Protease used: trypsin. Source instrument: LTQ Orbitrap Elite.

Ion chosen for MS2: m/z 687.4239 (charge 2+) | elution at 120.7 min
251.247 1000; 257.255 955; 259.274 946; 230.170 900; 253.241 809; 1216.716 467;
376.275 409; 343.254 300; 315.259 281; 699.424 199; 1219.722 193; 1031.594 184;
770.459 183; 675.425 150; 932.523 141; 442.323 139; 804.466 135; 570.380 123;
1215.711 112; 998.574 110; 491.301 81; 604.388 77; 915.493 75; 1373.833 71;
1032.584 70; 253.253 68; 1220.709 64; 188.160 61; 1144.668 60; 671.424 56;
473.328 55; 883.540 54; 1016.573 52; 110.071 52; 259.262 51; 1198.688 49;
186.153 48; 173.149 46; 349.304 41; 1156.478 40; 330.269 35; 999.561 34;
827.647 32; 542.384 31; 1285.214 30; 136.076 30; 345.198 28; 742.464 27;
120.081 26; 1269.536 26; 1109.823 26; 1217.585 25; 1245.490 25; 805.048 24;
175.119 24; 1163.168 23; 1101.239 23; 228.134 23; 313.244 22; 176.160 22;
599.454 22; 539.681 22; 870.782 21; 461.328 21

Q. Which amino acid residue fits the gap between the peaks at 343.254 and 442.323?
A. Taking the difference yields 99.069, in agreement with valine (V), residue mass 99.068.

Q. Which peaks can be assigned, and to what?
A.
m/z 230.170: cleaved tag
m/z 376.275: y1
m/z 343.254: b1
m/z 315.259: a1
m/z 699.424: b4
m/z 1031.594: y7
m/z 770.459: b5
m/z 675.425: y4
m/z 932.523: y6
m/z 442.323: b2
m/z 804.466: y5
m/z 570.380: b3
m/z 998.574: b7
m/z 491.301: y2
m/z 604.388: y3
m/z 915.493: y6-17
m/z 1373.833: precursor
m/z 671.424: a4
m/z 883.540: b6
m/z 542.384: a3
m/z 742.464: a5

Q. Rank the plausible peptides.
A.
1) (+229.16)-IVQEALDK(+229.16)	90%
2) (+229.16)-LVQEALDK(+229.16)	5%